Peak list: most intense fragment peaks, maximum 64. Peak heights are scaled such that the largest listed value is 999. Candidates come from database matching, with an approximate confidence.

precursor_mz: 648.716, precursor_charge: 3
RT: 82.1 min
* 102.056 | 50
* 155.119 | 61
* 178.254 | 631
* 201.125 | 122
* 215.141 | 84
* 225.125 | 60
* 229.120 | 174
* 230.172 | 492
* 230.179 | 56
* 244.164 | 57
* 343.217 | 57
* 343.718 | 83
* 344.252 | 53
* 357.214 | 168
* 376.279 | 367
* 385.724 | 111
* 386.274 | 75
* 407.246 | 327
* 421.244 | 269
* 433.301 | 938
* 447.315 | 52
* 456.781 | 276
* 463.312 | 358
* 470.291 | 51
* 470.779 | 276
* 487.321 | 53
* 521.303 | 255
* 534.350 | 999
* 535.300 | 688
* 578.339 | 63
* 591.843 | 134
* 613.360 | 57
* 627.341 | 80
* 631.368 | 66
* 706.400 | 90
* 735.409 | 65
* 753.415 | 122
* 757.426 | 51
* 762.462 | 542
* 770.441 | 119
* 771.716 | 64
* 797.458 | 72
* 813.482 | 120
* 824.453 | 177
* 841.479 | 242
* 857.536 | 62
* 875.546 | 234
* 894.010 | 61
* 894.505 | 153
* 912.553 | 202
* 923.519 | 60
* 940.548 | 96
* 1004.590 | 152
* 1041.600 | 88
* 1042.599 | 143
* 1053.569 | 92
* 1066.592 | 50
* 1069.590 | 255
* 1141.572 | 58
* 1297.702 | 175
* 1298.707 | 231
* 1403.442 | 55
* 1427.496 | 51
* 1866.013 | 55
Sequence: (+229.16)-RTPEGAVELDLTGK(+229.16) (0.99)
Monoisotopic mass: 1943.1093 Da; Explained intensity: 69%; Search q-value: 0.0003; From protein: YlxR domain-containing protein (Dhaf_3678, B8FR08); Protein's organism: Desulfitobacterium hafniense
Matched peaks:
* 102.056 | 50 (imm E)
* 155.119 | 61 (?)
* 178.254 | 631 (?)
* 201.125 | 122 (internal VE-CO)
* 215.141 | 84 (internal LT)
* 225.125 | 60 (?)
* 229.120 | 174 (internal VE)
* 230.172 | 492 (tag ion)
* 230.179 | 56 (?)
* 244.164 | 57 (b2++)
* 343.217 | 57 (?)
* 343.718 | 83 (?)
* 344.252 | 53 (?)
* 357.214 | 168 (b4++)
* 376.279 | 367 (y1)
* 385.724 | 111 (b5++)
* 386.274 | 75 (b1)
* 407.246 | 327 (?)
* 421.244 | 269 (b6++)
* 433.301 | 938 (y2)
* 447.315 | 52 (?)
* 456.781 | 276 (?)
* 463.312 | 358 (?)
* 470.291 | 51 (b2-NH3)
* 470.779 | 276 (b7++)
* 487.321 | 53 (b2)
* 521.303 | 255 (?)
* 534.350 | 999 (y3)
* 535.300 | 688 (b8++)
* 578.339 | 63 (?)
* 591.843 | 134 (b9++)
* 613.360 | 57 (?)
* 627.341 | 80 (?)
* 631.368 | 66 (?)
* 706.400 | 90 (?)
* 735.409 | 65 (?)
* 753.415 | 122 (b5-NH3)
* 757.426 | 51 (?)
* 762.462 | 542 (y5)
* 770.441 | 119 (b5)
* 771.716 | 64 (?)
* 797.458 | 72 (?)
* 813.482 | 120 (a6)
* 824.453 | 177 (b6-NH3)
* 841.479 | 242 (b6)
* 857.536 | 62 (y6-H2O)
* 875.546 | 234 (y6)
* 894.010 | 61 (?)
* 894.505 | 153 (?)
* 912.553 | 202 (a7)
* 923.519 | 60 (b7-NH3)
* 940.548 | 96 (b7)
* 1004.590 | 152 (y7)
* 1041.600 | 88 (a8)
* 1042.599 | 143 (?)
* 1053.569 | 92 (?)
* 1066.592 | 50 (?)
* 1069.590 | 255 (b8)
* 1141.572 | 58 (?)
* 1297.702 | 175 (b10)
* 1298.707 | 231 (b10 M+1)
* 1403.442 | 55 (?)
* 1427.496 | 51 (?)
* 1866.013 | 55 (?)

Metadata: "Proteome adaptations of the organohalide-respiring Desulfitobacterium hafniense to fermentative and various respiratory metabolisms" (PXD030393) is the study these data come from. The sample was obtained from Desulfitobacterium hafniense DCB-2. Recorded for this sample: strain: DCB-2; material: cells; extract: OFF-Gel peptide fraction; fraction: 03. The proteins were cleaved with trypsin. Acquired on Orbitrap Fusion Lumos with HCD.